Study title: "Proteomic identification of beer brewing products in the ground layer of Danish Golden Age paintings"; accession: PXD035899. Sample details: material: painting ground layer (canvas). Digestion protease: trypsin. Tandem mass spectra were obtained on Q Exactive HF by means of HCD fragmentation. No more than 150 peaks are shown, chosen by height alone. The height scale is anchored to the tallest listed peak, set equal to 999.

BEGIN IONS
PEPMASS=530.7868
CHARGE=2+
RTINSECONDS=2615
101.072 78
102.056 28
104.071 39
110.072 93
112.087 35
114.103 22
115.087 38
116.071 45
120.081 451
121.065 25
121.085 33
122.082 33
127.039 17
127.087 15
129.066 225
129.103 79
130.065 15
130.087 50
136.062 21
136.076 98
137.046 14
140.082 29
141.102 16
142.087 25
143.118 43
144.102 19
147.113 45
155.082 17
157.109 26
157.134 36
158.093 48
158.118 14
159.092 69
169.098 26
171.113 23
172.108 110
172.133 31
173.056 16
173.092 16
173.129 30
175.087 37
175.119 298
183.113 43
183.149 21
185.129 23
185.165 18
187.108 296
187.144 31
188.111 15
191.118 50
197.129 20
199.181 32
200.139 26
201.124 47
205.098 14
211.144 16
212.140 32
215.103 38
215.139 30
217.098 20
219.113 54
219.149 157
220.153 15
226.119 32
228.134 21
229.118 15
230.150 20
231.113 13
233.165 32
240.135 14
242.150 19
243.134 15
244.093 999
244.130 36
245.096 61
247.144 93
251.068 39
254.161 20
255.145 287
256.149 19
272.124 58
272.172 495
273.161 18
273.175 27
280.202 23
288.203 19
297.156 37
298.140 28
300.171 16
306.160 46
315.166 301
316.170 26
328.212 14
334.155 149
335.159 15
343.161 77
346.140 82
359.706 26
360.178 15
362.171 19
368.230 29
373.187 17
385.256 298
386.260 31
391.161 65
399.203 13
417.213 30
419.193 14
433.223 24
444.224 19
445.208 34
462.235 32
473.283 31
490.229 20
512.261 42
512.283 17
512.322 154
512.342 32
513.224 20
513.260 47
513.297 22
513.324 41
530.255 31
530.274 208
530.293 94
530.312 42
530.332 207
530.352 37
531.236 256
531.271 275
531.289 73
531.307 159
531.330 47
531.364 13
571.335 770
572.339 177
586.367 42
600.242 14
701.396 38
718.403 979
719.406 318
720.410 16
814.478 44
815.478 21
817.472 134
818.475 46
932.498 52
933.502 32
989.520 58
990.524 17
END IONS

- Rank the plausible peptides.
  1. AGDVFWIPR: 99%

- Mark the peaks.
  m/z 175.12: y1
m/z 272.17: y2
m/z 385.26: y3
m/z 571.34: y4
m/z 718.40: y5
m/z 359.71: y5^2
m/z 817.47: y6
m/z 932.50: y7
m/z 989.52: y8
m/z 129.07: b2
m/z 244.09: b3
m/z 343.16: b4
m/z 490.23: b5
m/z 157.11: y1-18
m/z 158.09: y1-17
m/z 254.16: y2-18
m/z 255.15: y2-17
m/z 368.23: y3-17
m/z 101.07: a2
m/z 315.17: a4
m/z 462.24: a5
m/z 173.06: internal GD
m/z 183.15: internal IP-28
m/z 187.11: internal DV-28
m/z 211.14: internal IP
m/z 215.10: internal DV
m/z 219.15: internal VF-28
m/z 247.14: internal VF
m/z 272.12: internal GDV
m/z 300.17: internal WI
m/z 306.16: internal FW-28
m/z 334.16: internal FW
m/z 362.17: internal DVF
m/z 419.19: internal GDVF
m/z 433.22: internal VFW
m/z 112.09: R-17 immonium
m/z 120.08: F immonium
m/z 159.09: W immonium
m/z 121.09: F immonium iso1
m/z 188.11: internal DV-28 iso1
m/z 220.15: internal VF-28 iso1
m/z 245.10: b3 iso1
m/z 256.15: y2-17 iso1
m/z 273.18: y2 iso1
m/z 316.17: a4 iso1
m/z 335.16: internal FW iso1
m/z 386.26: y3 iso1
m/z 572.34: y4 iso1
m/z 719.41: y5 iso1
m/z 720.41: y5 iso2
m/z 818.48: y6 iso1
m/z 933.50: y7 iso1
m/z 990.52: y8 iso1

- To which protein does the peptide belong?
  Cupin type-1 domain-containing protein (CFC21_057671, A0A9R0GKQ7, Triticum aestivum), residues 411 to 419; it is shared, with other genes numbering 2.

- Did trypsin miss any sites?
  It has none.

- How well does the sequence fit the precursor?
  The error is +8.4 ppm relative to the theoretical m/z of 530.7824.